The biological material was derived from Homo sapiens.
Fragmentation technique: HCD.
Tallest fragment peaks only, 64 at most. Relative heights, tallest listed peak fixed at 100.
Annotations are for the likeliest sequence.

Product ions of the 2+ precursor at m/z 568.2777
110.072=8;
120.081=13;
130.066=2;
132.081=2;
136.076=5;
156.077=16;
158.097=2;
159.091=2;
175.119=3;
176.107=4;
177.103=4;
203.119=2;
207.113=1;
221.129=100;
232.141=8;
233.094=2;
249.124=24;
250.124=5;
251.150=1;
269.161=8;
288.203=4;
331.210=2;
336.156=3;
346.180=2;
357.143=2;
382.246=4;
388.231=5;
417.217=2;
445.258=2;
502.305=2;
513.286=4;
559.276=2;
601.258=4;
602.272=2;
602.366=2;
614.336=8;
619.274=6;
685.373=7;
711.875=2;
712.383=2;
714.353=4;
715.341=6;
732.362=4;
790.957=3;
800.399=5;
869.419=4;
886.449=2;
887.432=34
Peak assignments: {"y1": 156.077, "y2": 269.161, "y3": 382.246, "y4": 513.286, "y5": 614.336, "y6": 685.373, "y7": 800.399, "y8": 887.432, "b2": 249.124, "b3": 336.156, "y2-H2O": 251.150, "y8-H2O": 869.419, "a2": 221.129, "parent-H2O²⁺": 559.276, "int(TM)": 233.094, "int(TML)": 346.180, "int(ATML)": 417.217, "imm(H)": 110.072, "imm(F)": 120.081}
Peptide call: TFSDATMLIH
Assignment confidence: 0.99
Modified residues: none
Monoisotopic mass: 1134.5379 Da
Error: +2.6 ppm
Matched intensity: 73%
Cleavages seen: 8 of 9
Species: Homo sapiens
Residues whose order the peaks leave open: T1-F2